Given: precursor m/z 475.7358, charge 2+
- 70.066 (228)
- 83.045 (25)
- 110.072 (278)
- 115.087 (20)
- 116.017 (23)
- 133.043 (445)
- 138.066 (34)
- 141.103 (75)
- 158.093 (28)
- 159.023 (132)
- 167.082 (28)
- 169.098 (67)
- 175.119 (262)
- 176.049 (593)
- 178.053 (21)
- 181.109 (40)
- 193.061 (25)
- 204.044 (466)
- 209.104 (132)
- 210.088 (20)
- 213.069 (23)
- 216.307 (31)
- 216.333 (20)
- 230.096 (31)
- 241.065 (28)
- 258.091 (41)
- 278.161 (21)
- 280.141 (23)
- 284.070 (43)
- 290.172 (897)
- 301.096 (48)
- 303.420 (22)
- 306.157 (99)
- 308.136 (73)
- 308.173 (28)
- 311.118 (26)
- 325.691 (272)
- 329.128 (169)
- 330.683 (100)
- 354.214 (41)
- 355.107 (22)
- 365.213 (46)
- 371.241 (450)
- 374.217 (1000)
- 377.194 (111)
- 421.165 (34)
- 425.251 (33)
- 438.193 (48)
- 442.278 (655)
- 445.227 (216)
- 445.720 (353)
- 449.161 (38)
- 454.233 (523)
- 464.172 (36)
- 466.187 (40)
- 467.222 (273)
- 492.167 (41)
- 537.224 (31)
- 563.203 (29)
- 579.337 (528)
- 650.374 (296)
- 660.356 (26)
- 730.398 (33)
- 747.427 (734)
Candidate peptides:
1) [Carbamyl]-C[Carbamidomethyl]PAHAPVR (prob. 90%)
Chemical formula: C39H63N15O11S
Calculated mass: 949.4552 Da
Precursor error: +1.9 ppm
Bond coverage: 6 of 7
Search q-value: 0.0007
Taxon: Candidatus Nitrospira
Precursor neutral mass: 949.457 Da
Residues the ladder does not order: P6-V7
Ions assigned:
- 70.066 (228) "immonium P"
- 83.045 (25) "?"
- 110.072 (278) "immonium H"
- 115.087 (20) "?"
- 116.017 (23) "?"
- 133.043 (445) "immonium C(cam)"
- 138.066 (34) "?"
- 141.103 (75) "int. PA-CO"
- 158.093 (28) "y1-NH3"
- 159.023 (132) "?"
- 167.082 (28) "?"
- 169.098 (67) "int. PA"
- 175.119 (262) "y1"
- 176.049 (593) "a1"
- 178.053 (21) "?"
- 181.109 (40) "int. AH-CO"
- 193.061 (25) "?"
- 204.044 (466) "b1"
- 209.104 (132) "int. AH"
- 210.088 (20) "?"
- 213.069 (23) "?"
- 216.307 (31) "?"
- 216.333 (20) "?"
- 230.096 (31) "?"
- 241.065 (28) "?"
- 258.091 (41) "?"
- 278.161 (21) "?"
- 280.141 (23) "int. AHA"
- 284.070 (43) "?"
- 290.172 (897) "y5++"
- 301.096 (48) "b2"
- 303.420 (22) "?"
- 306.157 (99) "int. PAH"
- 308.136 (73) "?"
- 308.173 (28) "?"
- 311.118 (26) "?"
- 325.691 (272) "y6++"
- 329.128 (169) "?"
- 330.683 (100) "?"
- 354.214 (41) "y3-NH3"
- 355.107 (22) "?"
- 365.213 (46) "?"
- 371.241 (450) "y3"
- 374.217 (1000) "y7++"
- 377.194 (111) "int. PAHA"
- 421.165 (34) "?"
- 425.251 (33) "y4-NH3"
- 438.193 (48) "?"
- 442.278 (655) "y4"
- 445.227 (216) "?"
- 445.720 (353) "?"
- 449.161 (38) "?"
- 454.233 (523) "?"
- 464.172 (36) "?"
- 466.187 (40) "?"
- 467.222 (273) "precursor-NH3++"
- 492.167 (41) "?"
- 537.224 (31) "?"
- 563.203 (29) "?"
- 579.337 (528) "y5"
- 650.374 (296) "y6"
- 660.356 (26) "?"
- 730.398 (33) "y7-NH3"
- 747.427 (734) "y7"

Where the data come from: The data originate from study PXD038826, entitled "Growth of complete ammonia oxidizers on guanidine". Sample species: Candidatus Nitrospira inopinata. Proteins were subjected to digestion with trypsin. Instrument: Q Exactive HF, HCD.